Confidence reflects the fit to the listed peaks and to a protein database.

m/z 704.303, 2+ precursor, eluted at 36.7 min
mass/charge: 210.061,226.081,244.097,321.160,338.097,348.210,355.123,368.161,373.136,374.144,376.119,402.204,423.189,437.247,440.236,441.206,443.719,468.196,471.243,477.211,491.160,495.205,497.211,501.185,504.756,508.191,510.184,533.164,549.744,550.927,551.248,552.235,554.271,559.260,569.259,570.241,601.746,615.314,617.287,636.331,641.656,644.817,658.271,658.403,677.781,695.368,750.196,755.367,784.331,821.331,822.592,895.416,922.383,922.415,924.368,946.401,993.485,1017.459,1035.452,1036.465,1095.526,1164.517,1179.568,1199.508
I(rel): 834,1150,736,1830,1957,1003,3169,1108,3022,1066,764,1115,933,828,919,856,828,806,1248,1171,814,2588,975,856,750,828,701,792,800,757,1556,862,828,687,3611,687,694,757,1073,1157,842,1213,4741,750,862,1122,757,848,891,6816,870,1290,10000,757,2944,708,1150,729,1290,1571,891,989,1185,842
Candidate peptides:
1. ENELTYYC[Propionamide]C[Propionamide]K | 99%
Mods: propionamide on C8 and propionamide on C9; Elemental formula: C60H90N14O21S2; Theoretical neutral mass: 1406.5846 Da; Share of listed intensity explained: 46%; Protein match: CD59 glycoprotein (CD59, P13987); Neutral mass: 1406.591 Da; Order taken from the database: E1-N2, C9-K10
Peak labels:
* 226.081 = b2-H2O+
* 244.097 = b2+
* 321.160 = y2+
* 355.123 = b3-H2O+
* 373.136 = b3+
* 495.205 = y3+
* 501.185 = int(YYC[Propionamide])
* 569.259 = b5-H2O+
* 570.241 = b5-NH3+
* 658.271 = y4+
* 821.331 = y5+
* 922.383 = y6+
* 1017.459 = y7-H2O+
* 1035.452 = y7+
* 1164.517 = y8+

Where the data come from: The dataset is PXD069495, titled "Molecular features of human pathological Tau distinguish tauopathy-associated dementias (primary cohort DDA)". Sample organism: Homo sapiens. Sample conditions: material: cerebral cortex; clinical group: chronic traumatic encephalopathy; extract: sarkosyl-insoluble fraction. The proteins underwent trypsin digestion. The peptides were measured on timsTOF Pro.